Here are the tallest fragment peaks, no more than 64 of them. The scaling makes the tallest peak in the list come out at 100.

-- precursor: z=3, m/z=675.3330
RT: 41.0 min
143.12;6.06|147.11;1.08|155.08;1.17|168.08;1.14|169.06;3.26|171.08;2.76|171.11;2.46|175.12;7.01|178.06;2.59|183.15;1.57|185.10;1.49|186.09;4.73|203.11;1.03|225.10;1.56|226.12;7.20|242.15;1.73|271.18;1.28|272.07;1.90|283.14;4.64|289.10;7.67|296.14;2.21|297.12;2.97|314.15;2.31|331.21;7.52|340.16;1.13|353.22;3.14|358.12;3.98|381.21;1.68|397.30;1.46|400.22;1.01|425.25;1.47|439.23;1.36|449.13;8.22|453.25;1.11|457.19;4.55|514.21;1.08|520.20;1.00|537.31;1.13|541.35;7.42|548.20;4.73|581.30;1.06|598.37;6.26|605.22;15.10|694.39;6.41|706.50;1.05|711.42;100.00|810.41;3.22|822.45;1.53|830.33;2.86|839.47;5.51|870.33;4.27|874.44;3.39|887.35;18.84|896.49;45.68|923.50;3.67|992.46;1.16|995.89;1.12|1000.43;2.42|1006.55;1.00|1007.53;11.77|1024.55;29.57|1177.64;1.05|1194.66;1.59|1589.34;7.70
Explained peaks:
| m/z | ion |
|---|---|
| 143.12 | int(GI-CO) |
| 155.08 | int(GP) |
| 171.08 | int(P[+15.9949]G) |
| 171.11 | int(GI) |
| 175.12 | y1 |
| 186.09 | int(QG) |
| 226.12 | int(PQ) |
| 242.15 | int(IQ) |
| 271.18 | y5++ |
| 272.07 | b2-NH3 |
| 283.14 | int(GPQ) |
| 289.10 | b2 |
| 314.15 | int(QGQ) |
| 331.21 | y3 |
| 340.16 | int(GPQG) |
| 381.21 | int(P[+15.9949]GPI) |
| 449.13 | b3 |
| 520.20 | a4 |
| 537.31 | int(P[+15.9949]GPIGV) |
| 541.35 | y5 |
| 548.20 | b4 |
| 581.30 | int(PQGIQG) |
| 598.37 | y6 |
| 605.22 | b5 |
| 694.39 | y7-NH3 |
| 711.42 | y7 |
| 822.45 | y8-NH3 |
| 830.33 | b7 |
| 839.47 | y8 |
| 870.33 | b8-NH3 |
| 887.35 | b8 |
| 896.49 | y9 |
| 1000.43 | b9 |
| 1007.53 | y10-NH3 |
| 1024.55 | y10 |
| 1177.64 | y12-NH3 |
| 1194.66 | y12 |
Plausible peptides:
1) C[+57.0215]QC[+57.0215]VGPQGIQGQP[+15.9949]GPIGVR 0.90
Modified residues: carbamidomethylation on C1, carbamidomethylation on C3 and oxidation on P13; Neutral mass: 2022.977 Da; Residues the ladder does not order: C1-Q2, P6-Q7, P15-I16, G17-V18

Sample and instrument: Taxonomy: Schistosoma mansoni. Recorded for this sample: material: esophageal fragment; time: adult, 45 days after mouse infection. Protein cleavage by trypsin.